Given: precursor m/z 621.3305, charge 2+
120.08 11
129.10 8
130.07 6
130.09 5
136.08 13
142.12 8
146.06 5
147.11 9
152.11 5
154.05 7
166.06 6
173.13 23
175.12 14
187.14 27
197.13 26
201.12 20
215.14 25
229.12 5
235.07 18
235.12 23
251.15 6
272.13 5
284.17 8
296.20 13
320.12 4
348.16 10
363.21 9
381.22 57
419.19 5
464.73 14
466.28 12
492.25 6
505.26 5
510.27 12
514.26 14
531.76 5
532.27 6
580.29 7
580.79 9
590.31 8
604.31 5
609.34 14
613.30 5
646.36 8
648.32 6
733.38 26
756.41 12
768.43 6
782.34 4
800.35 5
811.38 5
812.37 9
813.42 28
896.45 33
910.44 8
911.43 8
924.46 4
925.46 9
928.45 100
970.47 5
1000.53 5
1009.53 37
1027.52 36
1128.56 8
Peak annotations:
- 120.08: imm F
- 129.10: y1-H2O
- 130.09: y1-NH3
- 147.11: y1
- 173.13: int(TV-CO)
- 187.14: a2
- 197.13: b2-H2O
- 201.12: int(TV)
- 215.14: b2
- 229.12: int(VE)
- 235.12: int(PH)
- 284.17: y2
- 296.20: b3-H2O
- 320.12: int(N(+0.98)GF)
- 363.21: y3-H2O
- 381.22: y3
- 419.19: int(VN(+0.98)GF)
- 464.73: y8²⁺
- 492.25: y4-H2O
- 505.26: y9-H2O²⁺
- 510.27: y4
- 514.26: y9²⁺
- 609.34: y5
- 756.41: y6
- 813.42: y7
- 910.44: y8-H2O
- 911.43: y8-NH3
- 928.45: y8
- 1027.52: y9
- 1128.56: y10
Putative IDs:
1. LTVN(+0.98)GFVEPHK, probability 99%
PTMs: deamidation on N4
Molecular formula: C57H88N14O17
Calculated mass: 1240.6452 Da
Bond coverage: 10 of 10
Source protein: Importin-11 (IPO11, Q9UI26)
Protein positions: 221-231
Neutral mass: 1240.646 Da

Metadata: Species sampled: Homo sapiens. Experimental condition: run type: fraction series; strain: HEK293; material: cells; fraction: 09. Protease: trypsin. For these spectra the fragmentation method was HCD.